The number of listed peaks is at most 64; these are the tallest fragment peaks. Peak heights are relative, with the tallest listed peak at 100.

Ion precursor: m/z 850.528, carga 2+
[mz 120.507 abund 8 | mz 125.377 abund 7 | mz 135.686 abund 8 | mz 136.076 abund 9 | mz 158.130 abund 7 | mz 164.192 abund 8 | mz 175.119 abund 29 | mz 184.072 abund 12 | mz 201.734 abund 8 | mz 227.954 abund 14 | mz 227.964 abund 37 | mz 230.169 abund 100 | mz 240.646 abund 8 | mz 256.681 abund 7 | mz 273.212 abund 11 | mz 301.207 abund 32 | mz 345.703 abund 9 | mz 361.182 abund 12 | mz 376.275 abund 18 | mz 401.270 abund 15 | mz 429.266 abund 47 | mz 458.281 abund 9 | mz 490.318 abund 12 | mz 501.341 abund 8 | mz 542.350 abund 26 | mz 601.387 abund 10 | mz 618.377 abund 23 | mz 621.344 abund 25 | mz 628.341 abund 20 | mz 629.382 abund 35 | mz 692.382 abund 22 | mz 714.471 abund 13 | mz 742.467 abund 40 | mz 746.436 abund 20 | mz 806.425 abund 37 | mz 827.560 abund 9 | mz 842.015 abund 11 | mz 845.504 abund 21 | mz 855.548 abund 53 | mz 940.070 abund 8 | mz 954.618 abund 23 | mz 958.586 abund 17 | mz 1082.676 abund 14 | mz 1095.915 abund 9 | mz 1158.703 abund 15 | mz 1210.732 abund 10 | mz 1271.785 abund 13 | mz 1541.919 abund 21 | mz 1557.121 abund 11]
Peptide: [+229.1629]-AQISLLVQQNK[+229.1629] (confidence 99%)
Modifications: a TMT 6/10/11-plex tag on the N-terminus and a TMT 6/10/11-plex tag on K11
Monoisotopic mass: 1699.0398 Da
Share of listed intensity explained: 62%
Organism: Drosophila melanogaster
Precursor neutral mass: 1699.041 Da
What each peak is:
[mz 120.507 abund 8 <?> | mz 125.377 abund 7 <?> | mz 135.686 abund 8 <?> | mz 136.076 abund 9 <?> | mz 158.130 abund 7 <?> | mz 164.192 abund 8 <?> | mz 175.119 abund 29 <?> | mz 184.072 abund 12 <?> | mz 201.734 abund 8 <?> | mz 227.954 abund 14 <?> | mz 227.964 abund 37 <?> | mz 230.169 abund 100 <intact tag> | mz 240.646 abund 8 <?> | mz 256.681 abund 7 <?> | mz 273.212 abund 11 <a1> | mz 301.207 abund 32 <b1> | mz 345.703 abund 9 <?> | mz 361.182 abund 12 <?> | mz 376.275 abund 18 <y1> | mz 401.270 abund 15 <a2> | mz 429.266 abund 47 <b2> | mz 458.281 abund 9 <?> | mz 490.318 abund 12 <y2> | mz 501.341 abund 8 <?> | mz 542.350 abund 26 <b3> | mz 601.387 abund 10 <a4> | mz 618.377 abund 23 <y3> | mz 621.344 abund 25 <?> | mz 628.341 abund 20 <?> | mz 629.382 abund 35 <b4> | mz 692.382 abund 22 <?> | mz 714.471 abund 13 <a5> | mz 742.467 abund 40 <b5> | mz 746.436 abund 20 <y4> | mz 806.425 abund 37 <?> | mz 827.560 abund 9 <a6> | mz 842.015 abund 11 <p-17^2+> | mz 845.504 abund 21 <y5> | mz 855.548 abund 53 <b6> | mz 940.070 abund 8 <?> | mz 954.618 abund 23 <b7> | mz 958.586 abund 17 <y6> | mz 1082.676 abund 14 <b8> | mz 1095.915 abund 9 <?> | mz 1158.703 abund 15 <y8> | mz 1210.732 abund 10 <b9> | mz 1271.785 abund 13 <y9> | mz 1541.919 abund 21 <?> | mz 1557.121 abund 11 <?>]

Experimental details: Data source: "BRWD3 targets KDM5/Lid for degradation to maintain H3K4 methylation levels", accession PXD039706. The sample under study is from Drosophila melanogaster. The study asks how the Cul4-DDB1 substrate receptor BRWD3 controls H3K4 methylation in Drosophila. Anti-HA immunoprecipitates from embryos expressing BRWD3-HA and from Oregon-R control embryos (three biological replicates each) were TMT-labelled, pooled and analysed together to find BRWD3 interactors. Conditions of this sample: material: embryos; time: 18-24 h after egg laying; extract: anti-HA immunoprecipitation; mixed conditions: BRWD3-HA IP and Oregon-R control IP, 3 replicates each. enzyme=trypsin. Instrument: Orbitrap Fusion (fragmentation by HCD).